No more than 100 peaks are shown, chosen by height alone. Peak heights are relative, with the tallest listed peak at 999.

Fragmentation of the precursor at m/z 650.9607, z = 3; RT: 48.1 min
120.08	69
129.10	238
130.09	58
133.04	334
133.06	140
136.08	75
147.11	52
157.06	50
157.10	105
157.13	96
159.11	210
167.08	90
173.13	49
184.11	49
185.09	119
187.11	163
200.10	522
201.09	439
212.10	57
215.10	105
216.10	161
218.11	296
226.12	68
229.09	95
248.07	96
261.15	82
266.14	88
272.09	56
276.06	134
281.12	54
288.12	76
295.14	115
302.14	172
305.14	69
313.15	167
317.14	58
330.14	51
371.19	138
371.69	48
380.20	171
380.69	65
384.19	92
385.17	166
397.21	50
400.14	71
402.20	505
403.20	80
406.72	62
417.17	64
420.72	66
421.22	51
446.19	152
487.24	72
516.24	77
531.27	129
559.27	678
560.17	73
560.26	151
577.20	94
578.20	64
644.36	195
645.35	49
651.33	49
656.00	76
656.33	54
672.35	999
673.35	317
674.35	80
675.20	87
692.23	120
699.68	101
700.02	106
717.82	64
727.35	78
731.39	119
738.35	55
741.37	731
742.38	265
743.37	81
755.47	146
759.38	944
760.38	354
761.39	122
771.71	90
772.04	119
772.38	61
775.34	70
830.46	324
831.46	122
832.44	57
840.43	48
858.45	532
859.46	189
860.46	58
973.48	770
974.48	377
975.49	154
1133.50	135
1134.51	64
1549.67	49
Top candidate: C[+57.0215]REILSVDC[+57.0215]STNNPSQA (confident, 99%)
Modified residues: carbamidomethylation on C1 and carbamidomethylation on C9
Error: +1.6 ppm
Share of listed intensity explained: 81%
Backbone bonds with an ion: 12 of 16
Taxon: Homo sapiens
Observed mass: 1949.860 Da
Specificity: one end was not made by the enzyme
Residues whose order the peaks leave open: C1-R2, S10-N12, Q16-A17
Explained peaks: 672.35 -> b5 | 759.38 -> b6 | 973.48 -> b8 | 741.37 -> b6-H2O | 559.27 -> b4 | 858.45 -> b7 | 200.10 -> y2-H2O | 402.20 -> y4 | 201.09 -> y2-NH3 | 974.48 -> b8+i | 760.38 -> b6+i | 133.04 -> a1 | 830.46 -> a7 | 673.35 -> b5+i | 218.11 -> y2 | 742.38 -> b6-H2O+i | 159.11 -> int(SV-CO) | 644.36 -> a5 | 859.46 -> b7+i | 302.14 -> int(SVD) | 380.20 -> b6^2 | 313.15 -> int(PSQ) | 385.17 -> y4-NH3 | 187.11 -> int(SV) | 216.10 -> int(TN) | 975.49 -> b8+2i | 446.19 -> b3 | 560.26 -> b4+i | 371.19 -> b6-H2O^2 | 1133.50 -> b9 | 276.06 -> int(DC[+57.0215]) | 531.27 -> a4 | 761.39 -> b6+2i | 831.46 -> a7+i | 185.09 -> int(PS) | 731.39 -> a6 | 295.14 -> int(PSQ-H2O) | 157.10 -> int(PS-CO) | 215.10 -> int(VD) | 248.07 -> int(C[+57.0215]S) | 229.09 -> int(NN) | 384.19 -> y4-H2O | 167.08 -> int(PS-H2O) | 403.20 -> y4+i | 674.35 -> b5+2i | 516.24 -> y5 | 288.12 -> y3-NH3 | 487.24 -> b8^2 | 775.34 -> b13^2 | 305.14 -> y3 | 420.72 -> b7-H2O^2 | 380.69 -> b6^2+i | 417.17 -> int(STNN) | 317.14 -> b2 | 860.46 -> b7+2i | 212.10 -> int(NP) | 330.14 -> int(TNN) | 421.22 -> b7-H2O^2+i | 1549.67 -> b13 | 184.11 -> int(NP-CO) | 840.43 -> b7-H2O

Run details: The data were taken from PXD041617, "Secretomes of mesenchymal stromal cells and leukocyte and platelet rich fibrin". Organism of origin: Homo sapiens. The proteins underwent trypsin digestion. MS2 spectra: HCD, acquired on LTQ Orbitrap Elite.